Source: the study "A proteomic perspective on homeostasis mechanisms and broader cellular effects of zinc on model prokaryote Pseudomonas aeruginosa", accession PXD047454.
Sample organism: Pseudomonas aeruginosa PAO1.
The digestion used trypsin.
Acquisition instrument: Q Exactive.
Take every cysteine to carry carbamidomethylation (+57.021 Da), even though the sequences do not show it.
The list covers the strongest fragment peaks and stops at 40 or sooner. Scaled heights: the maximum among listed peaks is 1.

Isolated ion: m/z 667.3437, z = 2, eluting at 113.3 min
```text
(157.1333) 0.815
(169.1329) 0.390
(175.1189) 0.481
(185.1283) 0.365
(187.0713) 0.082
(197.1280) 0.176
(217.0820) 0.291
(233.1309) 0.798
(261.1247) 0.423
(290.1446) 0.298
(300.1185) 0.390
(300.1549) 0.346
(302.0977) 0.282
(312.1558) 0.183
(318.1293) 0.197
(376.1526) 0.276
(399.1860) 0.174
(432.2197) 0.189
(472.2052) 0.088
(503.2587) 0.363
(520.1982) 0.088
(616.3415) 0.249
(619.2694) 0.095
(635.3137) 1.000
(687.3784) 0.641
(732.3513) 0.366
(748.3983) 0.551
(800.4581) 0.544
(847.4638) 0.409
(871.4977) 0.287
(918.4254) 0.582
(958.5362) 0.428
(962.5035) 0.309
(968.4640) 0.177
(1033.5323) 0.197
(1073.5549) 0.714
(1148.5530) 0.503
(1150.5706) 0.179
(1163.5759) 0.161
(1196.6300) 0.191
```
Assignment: M(ox)LDSALALAAARD
Confidence: very strong, 99%
PTMs: oxidation on M1 | Formula: C55H96N16O20S | Calculated monoisotopic mass: 1332.6708 Da | Precursor error: +1.6 ppm | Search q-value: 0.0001 | Taxon: Pseudomonas aeruginosa | Precursor neutral mass: 1332.673 Da | Residues whose order the peaks leave open: M1-L2, R12-D13
Ion assignments: b2-CH4SO = 197.1280, a2 = 233.1309, b2 = 261.1247, y2 = 290.1446, b3-CH4SO = 312.1558, b3 = 376.1526, b4-CH4SO = 399.1860, y4 = 432.2197, y5 = 503.2587, y6 = 616.3415, y7 = 687.3784, y8 = 800.4581, y9 = 871.4977, y10 = 958.5362, y11 = 1073.5549
Looks chimeric with: AIDADVLPYAER, charge 2, m/z 666.84; its peaks: y1 = 175.1189, b2 = 185.1283, b3 = 300.1549, y5 = 635.3137, y6 = 748.3983, y7 = 847.4638, y9 = 1033.5323, y10 = 1148.5530